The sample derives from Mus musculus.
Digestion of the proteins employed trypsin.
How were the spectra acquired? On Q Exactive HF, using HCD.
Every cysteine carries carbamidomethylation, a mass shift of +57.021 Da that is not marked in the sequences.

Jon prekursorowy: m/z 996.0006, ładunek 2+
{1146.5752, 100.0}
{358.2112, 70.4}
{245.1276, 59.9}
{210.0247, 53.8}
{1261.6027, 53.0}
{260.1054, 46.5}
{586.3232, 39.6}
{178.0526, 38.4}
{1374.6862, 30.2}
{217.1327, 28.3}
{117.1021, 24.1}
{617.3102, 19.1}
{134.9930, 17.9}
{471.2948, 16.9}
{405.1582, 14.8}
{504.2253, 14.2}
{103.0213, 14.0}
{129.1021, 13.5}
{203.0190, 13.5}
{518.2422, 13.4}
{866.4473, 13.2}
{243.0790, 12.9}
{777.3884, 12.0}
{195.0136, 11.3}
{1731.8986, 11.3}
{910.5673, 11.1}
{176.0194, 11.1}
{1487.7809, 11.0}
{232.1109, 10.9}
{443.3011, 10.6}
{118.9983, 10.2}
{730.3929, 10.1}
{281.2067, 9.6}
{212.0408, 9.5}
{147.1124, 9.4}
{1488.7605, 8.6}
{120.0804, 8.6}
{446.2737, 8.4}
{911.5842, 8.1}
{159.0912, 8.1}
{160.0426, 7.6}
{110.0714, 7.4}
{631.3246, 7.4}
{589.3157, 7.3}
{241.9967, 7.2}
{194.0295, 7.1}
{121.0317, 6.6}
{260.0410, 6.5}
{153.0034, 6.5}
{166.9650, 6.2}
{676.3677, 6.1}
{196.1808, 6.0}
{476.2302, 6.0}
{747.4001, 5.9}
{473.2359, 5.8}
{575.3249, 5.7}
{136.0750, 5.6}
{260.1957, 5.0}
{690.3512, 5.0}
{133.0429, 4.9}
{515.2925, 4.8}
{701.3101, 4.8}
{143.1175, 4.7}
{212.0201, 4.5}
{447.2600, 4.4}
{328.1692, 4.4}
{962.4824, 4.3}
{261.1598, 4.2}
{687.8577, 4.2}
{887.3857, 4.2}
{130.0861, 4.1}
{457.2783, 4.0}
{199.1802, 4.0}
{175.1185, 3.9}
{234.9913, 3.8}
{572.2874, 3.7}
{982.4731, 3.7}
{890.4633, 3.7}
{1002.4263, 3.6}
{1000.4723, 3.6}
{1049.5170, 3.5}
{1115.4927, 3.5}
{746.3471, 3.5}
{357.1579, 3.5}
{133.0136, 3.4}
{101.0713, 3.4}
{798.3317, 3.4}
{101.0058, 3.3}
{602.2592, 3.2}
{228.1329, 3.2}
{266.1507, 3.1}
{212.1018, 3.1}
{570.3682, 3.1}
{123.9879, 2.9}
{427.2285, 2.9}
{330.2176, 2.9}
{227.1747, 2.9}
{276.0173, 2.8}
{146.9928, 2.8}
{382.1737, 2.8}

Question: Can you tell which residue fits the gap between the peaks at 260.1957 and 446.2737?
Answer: The match is tryptophan (W): gap 186.0780, residue mass 186.0793.

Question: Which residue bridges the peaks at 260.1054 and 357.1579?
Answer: Gap of 97.0525 observed, consistent with residue mass 97.0528 for proline (P).

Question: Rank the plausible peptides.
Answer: VCPFLIDPSSQATEWLK
Confidence: 0.99

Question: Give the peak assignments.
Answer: 147.1124 is y1, 260.1957 is y2, 446.2737 is y3, 676.3677 is y5, 747.4001 is y6, 962.4824 is y8, 1049.5170 is y9, 1146.5752 is y10, 1261.6027 is y11, 1374.6862 is y12, 1487.7809 is y13, 1731.8986 is y15, 866.4473 is y15 2+, 260.1054 is b2, 357.1579 is b3, 504.2253 is b4, 617.3102 is b5, 730.3929 is b6, 129.1021 is y1-H2O, 130.0861 is y1-NH3, 473.2359 is y8-NH3 2+, 232.1109 is a2, 476.2302 is a4, 589.3157 is a5, 358.2112 is internal PFL, 405.1582 is internal CPF, 471.2948 is internal PFLI, 518.2422 is internal CPFL, 586.3232 is internal PFLID, 101.0713 is Q immonium, 120.0804 is F immonium, 133.0429 is C(cam) immonium, 159.0912 is W immonium

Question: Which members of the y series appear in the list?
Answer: y1, y2, y3, y5, y6, y8, y9, y10, y11, y12, y13 and y15.

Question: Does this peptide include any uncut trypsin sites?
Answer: Missed sites: 0.

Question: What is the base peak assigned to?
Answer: The peak at m/z 1146.5752 is assigned to y10, which represents the last 10 residues (PSSQATEWLK), charge 1+.